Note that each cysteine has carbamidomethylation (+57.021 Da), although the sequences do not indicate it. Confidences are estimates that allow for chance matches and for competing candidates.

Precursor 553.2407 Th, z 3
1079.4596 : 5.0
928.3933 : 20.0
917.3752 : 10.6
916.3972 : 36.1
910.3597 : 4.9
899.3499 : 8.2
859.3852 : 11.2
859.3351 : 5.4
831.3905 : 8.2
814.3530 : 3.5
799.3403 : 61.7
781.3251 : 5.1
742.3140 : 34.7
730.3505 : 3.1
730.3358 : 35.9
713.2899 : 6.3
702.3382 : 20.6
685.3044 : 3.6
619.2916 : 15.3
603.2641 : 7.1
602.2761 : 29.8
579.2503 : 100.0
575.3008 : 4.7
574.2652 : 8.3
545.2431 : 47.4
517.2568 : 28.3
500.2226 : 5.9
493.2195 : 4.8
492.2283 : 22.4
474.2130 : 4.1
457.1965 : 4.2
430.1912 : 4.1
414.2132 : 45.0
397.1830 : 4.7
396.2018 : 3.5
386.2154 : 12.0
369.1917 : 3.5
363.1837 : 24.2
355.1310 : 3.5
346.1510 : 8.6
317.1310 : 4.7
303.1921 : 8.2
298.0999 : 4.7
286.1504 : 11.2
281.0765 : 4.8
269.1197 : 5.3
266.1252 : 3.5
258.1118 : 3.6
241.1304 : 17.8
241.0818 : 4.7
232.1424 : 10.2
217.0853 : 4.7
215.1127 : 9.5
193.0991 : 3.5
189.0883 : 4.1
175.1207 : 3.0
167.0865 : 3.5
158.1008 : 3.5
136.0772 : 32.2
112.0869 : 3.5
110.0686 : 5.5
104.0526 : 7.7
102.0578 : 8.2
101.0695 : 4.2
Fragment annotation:
175.12  y1 +R
232.14  y2 +G
363.18  y3 +M
492.23  y4 +E
579.25  y5 +S
742.31  y6 +Y
799.34  y7 +G
928.39  y8 +E
286.15  b2 +RE
414.21  b3 +Q
545.24  b4 +M
602.28  b5 +G
730.34  b6 +Q
859.39  b7 +E
430.19  b7++
916.40  b8 +G
1079.46  b9 +Y
215.11  y2-NH3
346.15  y3-NH3
474.21  y4-H2O
781.33  y7-H2O
910.36  y8-H2O
269.12  b2-NH3
396.20  b3-H2O
397.18  b3-NH3
713.29  b6-NH3
899.35  b8-NH3
386.22  a3
517.26  a4
702.34  a6
189.09  internal-SE-CO
217.09  internal-SE
258.11  internal-EQ
317.13  internal-QMG
104.05  immonium M
112.09  immonium R-NH3
136.08  immonium Y
Candidate: REQMGQEGYSEMGR, confident, 99%
Modified residues: none
Matched intensity: 81%
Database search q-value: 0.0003
Neutral mass: 1656.700 Da

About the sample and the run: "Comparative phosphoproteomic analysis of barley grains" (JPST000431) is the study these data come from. The sample: organism: Hordeum vulgare; material: seed embryo; extract: phosphopeptide enrichment (HAMMOC). The digestion used trypsin. Instrument | TripleTOF 5600.